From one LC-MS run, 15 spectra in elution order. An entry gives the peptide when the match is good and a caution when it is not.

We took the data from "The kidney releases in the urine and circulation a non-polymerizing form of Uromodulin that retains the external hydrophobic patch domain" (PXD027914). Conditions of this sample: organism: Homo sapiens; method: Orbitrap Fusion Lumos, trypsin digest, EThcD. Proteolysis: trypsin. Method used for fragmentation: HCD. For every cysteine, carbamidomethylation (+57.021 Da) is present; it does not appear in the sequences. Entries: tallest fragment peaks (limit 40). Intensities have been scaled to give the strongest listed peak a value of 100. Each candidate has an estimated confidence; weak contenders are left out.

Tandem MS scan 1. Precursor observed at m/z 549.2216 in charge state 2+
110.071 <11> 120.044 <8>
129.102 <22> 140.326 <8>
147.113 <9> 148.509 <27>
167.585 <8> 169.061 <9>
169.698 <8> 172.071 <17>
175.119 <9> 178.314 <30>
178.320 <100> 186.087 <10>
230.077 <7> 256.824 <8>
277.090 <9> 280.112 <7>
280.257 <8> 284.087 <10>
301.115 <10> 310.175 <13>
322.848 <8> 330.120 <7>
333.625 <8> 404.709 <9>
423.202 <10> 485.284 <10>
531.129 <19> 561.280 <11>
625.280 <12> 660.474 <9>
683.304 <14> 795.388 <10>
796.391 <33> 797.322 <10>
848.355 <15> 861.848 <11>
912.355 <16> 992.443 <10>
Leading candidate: ANDGDAMTM(+15.99)R, high, 90%; or ANDGDAM(+15.99)TMR, very low, 5%
These differ only in where the modification sits.
Calculated monoisotopic mass: 1096.4277 Da; Intensity explained: 21%; Bond coverage: 5 of 9; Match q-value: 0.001; Measured neutral mass: 1096.429 Da
Assignments (top candidate):
| m/z | ion |
|---|---|
| 169.06 | b2-NH3 |
| 175.12 | y1 |
| 186.09 | b2 |
| 284.09 | b3-NH3 |
| 301.12 | b3 |
| 423.20 | y3 |
| 561.28 | y5-CH4SO |
| 625.28 | y5 |
| 797.32 | y7 |
| 848.36 | y8-CH4SO |
| 912.36 | y8 |

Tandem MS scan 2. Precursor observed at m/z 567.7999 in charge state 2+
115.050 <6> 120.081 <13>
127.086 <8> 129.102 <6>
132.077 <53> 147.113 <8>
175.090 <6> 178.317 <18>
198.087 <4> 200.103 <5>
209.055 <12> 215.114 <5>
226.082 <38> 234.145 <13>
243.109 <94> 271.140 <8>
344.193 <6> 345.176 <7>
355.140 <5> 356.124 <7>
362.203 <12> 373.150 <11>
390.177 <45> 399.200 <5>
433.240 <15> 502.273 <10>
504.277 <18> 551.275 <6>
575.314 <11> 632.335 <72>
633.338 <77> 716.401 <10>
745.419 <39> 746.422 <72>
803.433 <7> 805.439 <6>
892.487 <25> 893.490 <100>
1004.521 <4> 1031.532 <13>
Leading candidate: NQFLGAAAQSK, very high, 99%
Calculated monoisotopic mass: 1133.5829 Da; Intensity explained: 51%; Bond coverage: 9 of 10; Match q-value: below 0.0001; Measured neutral mass: 1133.585 Da
Assignments:
| m/z | ion |
|---|---|
| 120.08 | F immonium |
| 129.10 | y1-H2O |
| 147.11 | y1 |
| 200.10 | int(AQ) |
| 215.11 | a2 |
| 226.08 | b2-NH3 |
| 234.15 | y2 |
| 243.11 | b2 |
| 271.14 | int(AAQ) |
| 344.19 | y3-H2O |
| 345.18 | y3-NH3 |
| 362.20 | y3 |
| 373.15 | b3-NH3 |
| 390.18 | b3 |
| 433.24 | y4 |
| 504.28 | y5 |
| 575.31 | y6 |
| 632.34 | y7 |
| 745.42 | y8 |
| 892.49 | y9 |

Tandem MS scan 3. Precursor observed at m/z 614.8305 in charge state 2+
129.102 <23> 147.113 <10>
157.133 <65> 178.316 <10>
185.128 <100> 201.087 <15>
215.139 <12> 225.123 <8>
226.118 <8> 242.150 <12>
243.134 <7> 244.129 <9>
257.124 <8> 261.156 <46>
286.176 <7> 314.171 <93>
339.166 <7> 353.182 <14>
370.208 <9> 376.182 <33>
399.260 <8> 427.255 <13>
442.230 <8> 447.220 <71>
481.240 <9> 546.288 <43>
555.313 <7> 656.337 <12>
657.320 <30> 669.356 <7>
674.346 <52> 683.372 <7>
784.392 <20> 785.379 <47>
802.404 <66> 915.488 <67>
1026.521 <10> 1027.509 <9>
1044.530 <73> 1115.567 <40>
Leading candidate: LAELQQVADNK, very high, 99%
Calculated monoisotopic mass: 1227.6459 Da; Intensity explained: 95%; Bond coverage: 10 of 10; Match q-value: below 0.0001; Measured neutral mass: 1227.646 Da
Assignments:
| m/z | ion |
|---|---|
| 129.10 | y1-H2O |
| 147.11 | y1 |
| 157.13 | a2 |
| 185.13 | b2 |
| 201.09 | int(AE) |
| 215.14 | int(EL-CO) |
| 225.12 | int(EL-H2O) |
| 242.15 | int(LQ) |
| 243.13 | int(EL) |
| 244.13 | y2-NH3 |
| 257.12 | int(QQ) |
| 261.16 | y2 |
| 286.18 | a3 |
| 314.17 | b3 |
| 370.21 | int(LQQ) |
| 376.18 | y3 |
| 399.26 | a4 |
| 427.26 | b4 |
| 442.23 | int(AELQ) |
| 447.22 | y4 |
| 546.29 | y5 |
| 555.31 | b5 |
| 656.34 | y6-H2O |
| 657.32 | y6-NH3 |
| 674.35 | y6 |
| 683.37 | b6 |
| 784.39 | y7-H2O |
| 785.38 | y7-NH3 |
| 802.40 | y7 |
| 915.49 | y8 |
| 1026.52 | y9-H2O |
| 1027.51 | y9-NH3 |
| 1044.53 | y9 |
| 1115.57 | y10 |

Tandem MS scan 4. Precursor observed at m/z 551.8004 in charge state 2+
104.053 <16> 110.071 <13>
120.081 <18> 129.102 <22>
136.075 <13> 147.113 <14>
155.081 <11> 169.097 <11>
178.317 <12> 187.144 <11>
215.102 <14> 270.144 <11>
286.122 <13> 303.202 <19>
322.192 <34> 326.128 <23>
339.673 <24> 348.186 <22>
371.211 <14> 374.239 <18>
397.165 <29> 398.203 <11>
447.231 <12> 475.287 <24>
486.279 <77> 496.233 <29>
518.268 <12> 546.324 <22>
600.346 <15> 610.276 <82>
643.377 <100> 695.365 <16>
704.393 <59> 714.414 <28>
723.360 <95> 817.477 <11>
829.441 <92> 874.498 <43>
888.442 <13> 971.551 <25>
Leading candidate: MPGIGGLGATTK, high, 90%
Calculated monoisotopic mass: 1101.5852 Da; Intensity explained: 25%; Bond coverage: 5 of 11; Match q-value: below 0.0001; Measured neutral mass: 1101.586 Da
Assignments:
| m/z | ion |
|---|---|
| 104.05 | M immonium |
| 129.10 | y1-H2O |
| 147.11 | y1 |
| 286.12 | b3 |
| 486.28 | y11^2 |
| 704.39 | y8 |
| 817.48 | y9 |
| 874.50 | y10 |
| 971.55 | y11 |

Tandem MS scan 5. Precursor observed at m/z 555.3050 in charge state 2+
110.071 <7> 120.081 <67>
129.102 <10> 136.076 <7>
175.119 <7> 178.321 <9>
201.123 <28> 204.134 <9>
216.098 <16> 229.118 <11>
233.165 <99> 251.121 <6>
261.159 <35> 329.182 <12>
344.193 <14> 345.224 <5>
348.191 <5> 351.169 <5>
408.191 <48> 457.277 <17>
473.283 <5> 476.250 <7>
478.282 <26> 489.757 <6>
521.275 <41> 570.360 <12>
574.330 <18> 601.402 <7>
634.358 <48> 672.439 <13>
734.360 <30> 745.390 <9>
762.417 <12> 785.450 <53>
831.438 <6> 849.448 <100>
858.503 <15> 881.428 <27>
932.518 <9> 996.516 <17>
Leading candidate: LFSQLIGM(+15.99)GK, very high, 99%
Calculated monoisotopic mass: 1108.5951 Da; Intensity explained: 75%; Bond coverage: 8 of 9; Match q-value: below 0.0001; Measured neutral mass: 1108.595 Da
Assignments:
| m/z | ion |
|---|---|
| 120.08 | F immonium |
| 129.10 | y1-H2O |
| 204.13 | y2 |
| 216.10 | int(SQ) |
| 233.17 | a2 |
| 261.16 | b2 |
| 329.18 | int(SQL) |
| 344.19 | y4-CH4SO |
| 348.19 | b3 |
| 351.17 | y3 |
| 408.19 | y4 |
| 457.28 | y5-CH4SO |
| 476.25 | b4 |
| 489.76 | y9-H2O^2 |
| 521.28 | y5 |
| 570.36 | y6-CH4SO |
| 634.36 | y6 |
| 745.39 | y7-NH3 |
| 762.42 | y7 |
| 785.45 | y8-CH4SO |
| 831.44 | y8-H2O |
| 849.45 | y8 |
| 932.52 | y9-CH4SO |
| 996.52 | y9 |

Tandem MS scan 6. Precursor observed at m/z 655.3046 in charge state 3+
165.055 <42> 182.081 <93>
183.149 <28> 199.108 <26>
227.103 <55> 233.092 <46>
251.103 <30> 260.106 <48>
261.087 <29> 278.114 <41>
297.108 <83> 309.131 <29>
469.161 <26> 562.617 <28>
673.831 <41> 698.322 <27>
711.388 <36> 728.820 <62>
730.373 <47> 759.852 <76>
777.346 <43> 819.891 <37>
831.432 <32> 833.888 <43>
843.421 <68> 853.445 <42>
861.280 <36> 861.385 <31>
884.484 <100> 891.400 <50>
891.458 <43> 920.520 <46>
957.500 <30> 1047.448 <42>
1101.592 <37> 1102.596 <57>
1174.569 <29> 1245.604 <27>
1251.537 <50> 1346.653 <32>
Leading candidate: VCVSPGIGFGEYGDDHVR, high, 90%
Calculated monoisotopic mass: 1962.8894 Da; Intensity explained: 16%; Bond coverage: 6 of 17; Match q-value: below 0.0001; Measured neutral mass: 1962.892 Da
Assignments:
| m/z | ion |
|---|---|
| 260.11 | b2 |
| 698.32 | y6 |
| 759.85 | y14^2 |
| 861.39 | y7 |
| 1047.45 | y9 |
| 1251.54 | y11 |
Likely interfering peptide: GGGHCMTCPIIRDPIDY/3 at m/z 654.63, with y1 182.08, y2 297.11, b4 309.13, b5 469.16, b8 861.28, y7 891.46, y9 1101.59

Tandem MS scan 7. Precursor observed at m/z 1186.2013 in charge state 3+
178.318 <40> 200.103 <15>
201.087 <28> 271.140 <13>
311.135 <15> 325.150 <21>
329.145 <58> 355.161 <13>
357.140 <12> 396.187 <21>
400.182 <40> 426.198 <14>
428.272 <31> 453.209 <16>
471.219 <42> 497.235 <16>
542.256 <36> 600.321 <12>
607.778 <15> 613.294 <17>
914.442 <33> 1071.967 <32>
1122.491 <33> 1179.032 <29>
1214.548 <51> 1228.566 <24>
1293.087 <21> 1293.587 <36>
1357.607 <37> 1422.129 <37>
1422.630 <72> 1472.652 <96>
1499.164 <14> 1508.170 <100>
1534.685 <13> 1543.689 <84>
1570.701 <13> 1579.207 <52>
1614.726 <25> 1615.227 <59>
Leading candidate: AEQAAAATEEEVLTGEEQLQEDGQDNAEGDRPR, very high, 99%
Calculated monoisotopic mass: 3555.5833 Da; Intensity explained: 90%; Bond coverage: 17 of 32; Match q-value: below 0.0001; Measured neutral mass: 3555.582 Da
Assignments:
| m/z | ion |
|---|---|
| 200.10 | int(QA) |
| 201.09 | b2 |
| 271.14 | int(QAA) |
| 311.14 | b3-H2O |
| 329.15 | b3 |
| 400.18 | b4 |
| 428.27 | y3 |
| 453.21 | b5-H2O |
| 471.22 | b5 |
| 542.26 | b6 |
| 600.32 | y5 |
| 607.78 | y11^2 |
| 613.29 | b7 |
| 914.44 | y8 |
| 1071.97 | y19^2 |
| 1122.49 | y20^2 |
| 1179.03 | y21^2 |
| 1214.55 | y11 |
| 1228.57 | y22^2 |
| 1293.09 | y23^2 |
| 1293.59 | y23^2 iso1 |
| 1357.61 | y24^2 |
| 1422.13 | y25^2 |
| 1422.63 | y25^2 iso1 |
| 1472.65 | y26^2 |
| 1499.16 | y27-H2O^2 |
| 1508.17 | y27^2 |
| 1534.69 | y28-H2O^2 |
| 1543.69 | y28^2 |
| 1570.70 | y29-NH3^2 |
| 1579.21 | y29^2 |
| 1614.73 | y30^2 |
| 1615.23 | y30^2 iso1 |

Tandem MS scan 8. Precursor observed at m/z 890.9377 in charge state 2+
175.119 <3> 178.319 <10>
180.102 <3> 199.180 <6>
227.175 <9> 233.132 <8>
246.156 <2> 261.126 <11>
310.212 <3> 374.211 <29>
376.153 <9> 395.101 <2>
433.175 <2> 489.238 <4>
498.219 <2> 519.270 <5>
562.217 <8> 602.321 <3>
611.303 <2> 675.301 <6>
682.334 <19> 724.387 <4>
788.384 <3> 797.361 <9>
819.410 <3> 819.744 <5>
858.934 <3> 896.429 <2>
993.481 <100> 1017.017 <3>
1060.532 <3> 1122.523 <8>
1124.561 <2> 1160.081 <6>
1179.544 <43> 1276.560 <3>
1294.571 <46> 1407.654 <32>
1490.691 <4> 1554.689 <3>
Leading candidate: ILM(+15.99)IDGEPVDYCLAR, very high, 99%
Calculated monoisotopic mass: 1779.8535 Da; Intensity explained: 87%; Bond coverage: 12 of 14; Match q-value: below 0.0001; Measured neutral mass: 1779.861 Da
Assignments:
| m/z | ion |
|---|---|
| 175.12 | y1 |
| 199.18 | a2 |
| 227.18 | b2 |
| 233.13 | int(LM(+15.99)-CO) |
| 246.16 | y2 |
| 261.13 | int(LM(+15.99)) |
| 310.21 | b3-CH4SO |
| 374.21 | b3 |
| 376.15 | int(M(+15.99)ID) |
| 433.18 | int(M(+15.99)IDG) |
| 489.24 | int(LM(+15.99)ID) |
| 519.27 | y4 |
| 602.32 | b5 |
| 682.33 | y5 |
| 724.39 | b7-CH4SO |
| 788.38 | b7 |
| 797.36 | y6 |
| 858.93 | precursor-CH4SO^2 |
| 896.43 | y7 |
| 993.48 | y8 |
| 1122.52 | y9 |
| 1179.54 | y10 |
| 1276.56 | y11-H2O |
| 1294.57 | y11 |
| 1407.65 | y12 |
| 1490.69 | y13-CH4SO |
| 1554.69 | y13 |

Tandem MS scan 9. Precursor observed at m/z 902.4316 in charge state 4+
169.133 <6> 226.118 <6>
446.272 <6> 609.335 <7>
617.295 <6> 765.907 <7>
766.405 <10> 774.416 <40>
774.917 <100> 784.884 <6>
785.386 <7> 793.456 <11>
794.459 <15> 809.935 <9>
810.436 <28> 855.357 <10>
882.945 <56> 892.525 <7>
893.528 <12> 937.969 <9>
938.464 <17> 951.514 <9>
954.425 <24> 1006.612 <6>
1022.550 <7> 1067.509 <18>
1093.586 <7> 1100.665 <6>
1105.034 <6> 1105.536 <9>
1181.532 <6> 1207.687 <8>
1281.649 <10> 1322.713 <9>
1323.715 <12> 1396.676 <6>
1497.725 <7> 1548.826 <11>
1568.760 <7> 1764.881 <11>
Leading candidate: NVM(+15.99)GHNWVLTTEANMQPVATDGMAAGIDKDYLK, high, 90%
Calculated monoisotopic mass: 3605.6953 Da; Intensity explained: 41%; Bond coverage: 12 of 32; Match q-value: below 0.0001; Measured neutral mass: 3605.697 Da
Assignments:
| m/z | ion |
|---|---|
| 784.88 | y15^2 |
| 785.39 | y15^2 iso1 |
| 855.36 | b7 |
| 882.95 | y17^2 |
| 937.97 | y18-H2O^2 |
| 938.46 | y18-NH3^2 |
| 951.51 | y8 |
| 954.43 | b8 |
| 1022.55 | y9 |
| 1067.51 | b9 |
| 1093.59 | y10 |
| 1105.03 | y21^2 |
| 1105.54 | y21^2 iso1 |
| 1281.65 | y12 |
| 1396.68 | y13 |
| 1497.73 | y14 |
| 1568.76 | y15 |
| 1764.88 | y17 |
Likely interfering peptide: LAAPQDNSLVALYGITR/2 at m/z 901.49, with y4 446.27, y5 609.34, y7 793.46, y8 892.53

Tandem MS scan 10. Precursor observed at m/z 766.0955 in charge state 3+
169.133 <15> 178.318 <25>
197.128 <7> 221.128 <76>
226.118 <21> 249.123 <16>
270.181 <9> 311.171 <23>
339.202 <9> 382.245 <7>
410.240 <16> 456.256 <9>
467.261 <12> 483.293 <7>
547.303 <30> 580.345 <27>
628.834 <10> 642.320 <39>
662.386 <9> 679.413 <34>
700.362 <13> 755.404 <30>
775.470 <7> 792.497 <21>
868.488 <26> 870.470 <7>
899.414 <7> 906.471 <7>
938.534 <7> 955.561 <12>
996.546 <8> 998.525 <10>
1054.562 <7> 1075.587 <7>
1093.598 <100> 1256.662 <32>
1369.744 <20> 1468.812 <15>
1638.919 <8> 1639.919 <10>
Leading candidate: TFPVNVGIVIYPQLLGEAHTK, very high, 99%
Calculated monoisotopic mass: 2295.2627 Da; Intensity explained: 76%; Bond coverage: 12 of 20; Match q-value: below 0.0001; Measured neutral mass: 2295.265 Da
Assignments:
| m/z | ion |
|---|---|
| 169.13 | int(PV-CO) |
| 197.13 | int(PV) |
| 221.13 | a2 |
| 226.12 | int(PQ) |
| 249.12 | b2 |
| 270.18 | int(VGI) |
| 311.17 | int(PVN) |
| 339.20 | int(PQL) |
| 410.24 | int(PVNV) |
| 456.26 | y4 |
| 467.26 | int(PVNVG) |
| 547.30 | y10^2 |
| 580.35 | int(PVNVGI) |
| 628.83 | y11^2 |
| 642.32 | y6 |
| 755.40 | y7 |
| 868.49 | y8 |
| 996.55 | y9 |
| 1075.59 | b20^2 |
| 1093.60 | y10 |
| 1256.66 | y11 |
| 1369.74 | y12 |
| 1468.81 | y13 |
| 1638.92 | y15 |
| 1639.92 | y15 iso1 |

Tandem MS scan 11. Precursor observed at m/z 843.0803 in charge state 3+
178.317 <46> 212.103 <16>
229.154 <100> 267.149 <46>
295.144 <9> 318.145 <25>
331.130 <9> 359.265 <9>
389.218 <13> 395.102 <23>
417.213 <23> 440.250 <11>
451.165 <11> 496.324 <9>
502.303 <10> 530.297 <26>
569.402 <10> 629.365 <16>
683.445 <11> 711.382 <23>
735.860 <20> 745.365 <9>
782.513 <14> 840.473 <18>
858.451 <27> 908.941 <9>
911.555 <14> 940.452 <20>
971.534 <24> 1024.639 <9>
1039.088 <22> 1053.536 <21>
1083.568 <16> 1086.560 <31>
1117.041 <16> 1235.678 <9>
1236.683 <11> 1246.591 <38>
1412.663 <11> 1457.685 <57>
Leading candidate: FFPGYVLVQM(+15.99)DMNEGTWHLVK, low, 55%; or FFPGYVLVQMDM(+15.99)NEGTWHLVK, very low, 35%
These differ only in where the modification sits.
Measured neutral mass: 2526.219 Da
Assignments (top candidate):
| m/z | ion |
|---|---|
| 229.15 | y2-NH3 |
| 267.15 | a2 |
| 295.14 | b2 |
| 318.15 | int(PGY) |
| 359.27 | y3 |
| 417.21 | int(PGYV) |
| 496.32 | y4 |
| 530.30 | int(PGYVL) |
| 629.37 | int(PGYVLV) |
| 840.47 | y7 |
| 908.94 | y15^2 |
| 1083.57 | y9 |
| 1117.04 | y19^2 |
| 1412.66 | y12-CH4SO |
Likely interfering peptide: FALEHLFIDCPNPI/2 at m/z 843.42, with y4 440.25, b6 711.38, b7 858.45, b8 971.53, b9 1086.56, b10 1246.59, b12 1457.69

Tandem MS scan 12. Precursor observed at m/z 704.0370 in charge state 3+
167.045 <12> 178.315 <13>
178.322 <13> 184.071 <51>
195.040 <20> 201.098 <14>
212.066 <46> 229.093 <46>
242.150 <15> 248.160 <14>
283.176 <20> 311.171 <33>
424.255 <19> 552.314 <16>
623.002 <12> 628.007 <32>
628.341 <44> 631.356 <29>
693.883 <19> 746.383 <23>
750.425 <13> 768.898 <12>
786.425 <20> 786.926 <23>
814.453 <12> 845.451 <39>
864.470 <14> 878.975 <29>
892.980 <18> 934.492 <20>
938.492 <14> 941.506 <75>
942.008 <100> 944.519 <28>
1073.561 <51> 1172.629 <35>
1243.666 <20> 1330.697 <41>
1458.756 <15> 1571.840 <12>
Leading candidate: NNPGGVLQSAVEVVDHFVTK, very high, 99%
Calculated monoisotopic mass: 2109.0855 Da; Intensity explained: 76%; Bond coverage: 14 of 19; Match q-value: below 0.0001; Measured neutral mass: 2109.089 Da
Assignments:
| m/z | ion |
|---|---|
| 201.10 | a2 |
| 212.07 | b2-NH3 |
| 229.09 | b2 |
| 242.15 | int(LQ) |
| 248.16 | y2 |
| 311.17 | int(PGGV) |
| 424.26 | int(PGGVL) |
| 552.31 | int(PGGVLQ) |
| 628.01 | y18^3 |
| 628.34 | y18^3 iso1 |
| 631.36 | y5 |
| 746.38 | y6 |
| 786.43 | y14^2 |
| 786.93 | y14^2 iso1 |
| 845.45 | y7 |
| 864.47 | y16^2 |
| 892.98 | y17^2 |
| 941.51 | y18^2 |
| 942.01 | y18^2 iso1 |
| 944.52 | y8 |
| 1073.56 | y9 |
| 1172.63 | y10 |
| 1243.67 | y11 |
| 1330.70 | y12 |
| 1458.76 | y13 |
| 1571.84 | y14 |

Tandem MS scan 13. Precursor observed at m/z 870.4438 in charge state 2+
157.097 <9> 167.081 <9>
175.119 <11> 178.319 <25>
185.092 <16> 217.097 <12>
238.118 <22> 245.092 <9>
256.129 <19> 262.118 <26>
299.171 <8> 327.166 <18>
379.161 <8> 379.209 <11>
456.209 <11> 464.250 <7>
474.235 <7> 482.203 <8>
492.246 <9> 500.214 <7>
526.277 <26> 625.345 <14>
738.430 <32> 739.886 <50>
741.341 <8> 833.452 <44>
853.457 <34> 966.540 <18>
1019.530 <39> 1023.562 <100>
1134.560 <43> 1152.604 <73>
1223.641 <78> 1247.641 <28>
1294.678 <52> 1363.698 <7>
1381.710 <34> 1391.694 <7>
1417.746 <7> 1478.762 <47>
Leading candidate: FNPSAAEGLDLVFGFR, very high, 99%
Calculated monoisotopic mass: 1738.8679 Da; Intensity explained: 74%; Bond coverage: 13 of 15; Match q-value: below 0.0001; Measured neutral mass: 1738.873 Da
Assignments:
| m/z | ion |
|---|---|
| 157.10 | int(PS-CO) |
| 167.08 | int(PS-H2O) |
| 175.12 | y1 |
| 185.09 | int(PS) |
| 238.12 | int(PSA-H2O) |
| 245.09 | b2-NH3 |
| 256.13 | int(PSA) |
| 262.12 | b2 |
| 327.17 | int(PSAA) |
| 379.21 | y3 |
| 456.21 | int(PSAAE) |
| 500.21 | b5-NH3 |
| 526.28 | y4 |
| 625.35 | y5 |
| 738.43 | y6 |
| 739.89 | y14^2 |
| 853.46 | y7 |
| 966.54 | y8 |
| 1023.56 | y9 |
| 1152.60 | y10 |
| 1223.64 | y11 |
| 1294.68 | y12 |
| 1363.70 | y13-H2O |
| 1381.71 | y13 |
| 1478.76 | y14 |

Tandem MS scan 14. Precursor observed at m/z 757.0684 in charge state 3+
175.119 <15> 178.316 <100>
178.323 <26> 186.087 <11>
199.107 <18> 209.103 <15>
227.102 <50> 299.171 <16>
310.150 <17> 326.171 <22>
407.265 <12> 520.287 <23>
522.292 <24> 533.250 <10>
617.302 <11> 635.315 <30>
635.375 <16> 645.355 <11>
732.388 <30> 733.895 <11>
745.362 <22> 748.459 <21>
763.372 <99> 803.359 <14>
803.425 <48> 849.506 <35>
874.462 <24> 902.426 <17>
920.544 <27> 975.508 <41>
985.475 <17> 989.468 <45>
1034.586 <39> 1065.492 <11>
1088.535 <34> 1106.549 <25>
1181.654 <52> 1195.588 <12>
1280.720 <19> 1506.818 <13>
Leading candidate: HATPLDQPEVFNATLLDFLK, very high, 99%
Calculated monoisotopic mass: 2268.1790 Da; Intensity explained: 60%; Bond coverage: 14 of 19; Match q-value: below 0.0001; Measured neutral mass: 2268.183 Da
Assignments:
| m/z | ion |
|---|---|
| 186.09 | int(NA) |
| 199.11 | int(TP) |
| 209.10 | b2 |
| 227.10 | int(PE) |
| 310.15 | b3 |
| 326.17 | int(PLD) |
| 407.27 | y3 |
| 520.29 | b5 |
| 522.29 | y4 |
| 617.30 | b6-H2O |
| 635.32 | b6 |
| 635.38 | y5 |
| 745.36 | b7-H2O |
| 748.46 | y6 |
| 763.37 | b7 |
| 849.51 | y7 |
| 920.54 | y8 |
| 989.47 | b9 |
| 1034.59 | y9 |
| 1088.54 | b10 |
| 1181.65 | y10 |
| 1280.72 | y11 |
| 1506.82 | y13 |

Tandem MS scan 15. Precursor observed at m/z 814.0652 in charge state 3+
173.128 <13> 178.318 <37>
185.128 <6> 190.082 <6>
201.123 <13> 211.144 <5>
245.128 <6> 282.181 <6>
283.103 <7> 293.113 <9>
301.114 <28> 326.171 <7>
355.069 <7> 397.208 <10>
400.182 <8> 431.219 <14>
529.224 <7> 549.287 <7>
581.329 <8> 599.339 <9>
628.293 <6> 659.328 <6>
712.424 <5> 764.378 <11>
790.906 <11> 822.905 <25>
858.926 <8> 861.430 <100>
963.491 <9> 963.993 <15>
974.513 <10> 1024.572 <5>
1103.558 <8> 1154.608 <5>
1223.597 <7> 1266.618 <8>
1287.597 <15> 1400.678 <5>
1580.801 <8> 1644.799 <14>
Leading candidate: DGQVDPLAPFIGDDDLLSHLM(+15.99)R, high, 90%
Calculated monoisotopic mass: 2439.1740 Da; Intensity explained: 36%; Bond coverage: 7 of 21; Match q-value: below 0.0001; Measured neutral mass: 2439.174 Da
Assignments:
| m/z | ion |
|---|---|
| 282.18 | int(PLA) |
| 283.10 | b3-H2O |
| 301.11 | b3 |
| 326.17 | int(DPL) |
| 397.21 | int(DPLA) |
| 400.18 | b4 |
| 659.33 | y5 |
| 790.91 | y14-CH4SO^2 |
| 822.91 | y14^2 |
| 963.49 | y17^2 |
| 963.99 | y17^2 iso1 |
| 1223.60 | y11-CH4SO |
| 1287.60 | y11 |
| 1400.68 | y12 |
| 1580.80 | y14-CH4SO |
| 1644.80 | y14 |